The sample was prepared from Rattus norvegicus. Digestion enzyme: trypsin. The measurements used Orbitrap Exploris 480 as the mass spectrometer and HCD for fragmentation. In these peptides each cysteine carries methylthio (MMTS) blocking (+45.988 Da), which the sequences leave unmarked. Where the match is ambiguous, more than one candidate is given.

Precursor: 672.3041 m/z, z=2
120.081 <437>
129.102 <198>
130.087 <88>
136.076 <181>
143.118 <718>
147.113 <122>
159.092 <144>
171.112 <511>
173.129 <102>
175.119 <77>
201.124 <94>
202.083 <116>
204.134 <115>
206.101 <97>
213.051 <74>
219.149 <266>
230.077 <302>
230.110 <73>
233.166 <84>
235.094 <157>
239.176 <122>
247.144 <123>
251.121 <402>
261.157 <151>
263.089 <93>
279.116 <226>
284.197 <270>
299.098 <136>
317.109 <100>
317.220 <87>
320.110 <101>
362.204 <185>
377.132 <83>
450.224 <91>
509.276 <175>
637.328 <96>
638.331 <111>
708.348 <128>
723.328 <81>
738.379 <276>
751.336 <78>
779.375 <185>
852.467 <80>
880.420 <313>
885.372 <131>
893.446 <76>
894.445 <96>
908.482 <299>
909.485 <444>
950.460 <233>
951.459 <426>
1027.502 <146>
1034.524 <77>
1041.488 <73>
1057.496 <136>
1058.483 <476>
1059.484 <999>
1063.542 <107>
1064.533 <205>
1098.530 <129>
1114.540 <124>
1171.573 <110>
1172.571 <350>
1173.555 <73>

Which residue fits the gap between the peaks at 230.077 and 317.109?
The difference is 87.032, which corresponds to serine (S), residue mass 87.032.

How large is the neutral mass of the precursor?
Evaluating 2 × (m/z − 1.00728) gives 1342.594 Da.

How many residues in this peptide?
12 amino acid residues.

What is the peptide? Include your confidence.
* NDSFTACIELGK: confident

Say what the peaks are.
120.081 F immonium
880.420 y8
230.077 b2
129.102 y1-18
779.375 y7
1027.502 y9
299.098 b3-18
708.348 y6
1114.540 y10
147.113 y1
202.083 a2
204.134 y2
317.109 b3
130.087 y1-17
317.220 y3
213.051 b2-17

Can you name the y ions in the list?
y1, y2, y3, y6, y7, y8, y9 and y10.

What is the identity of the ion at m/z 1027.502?
Peak at m/z 1027.502, assigned y9: the last 9 residues (FTACIELGK), charge 1+.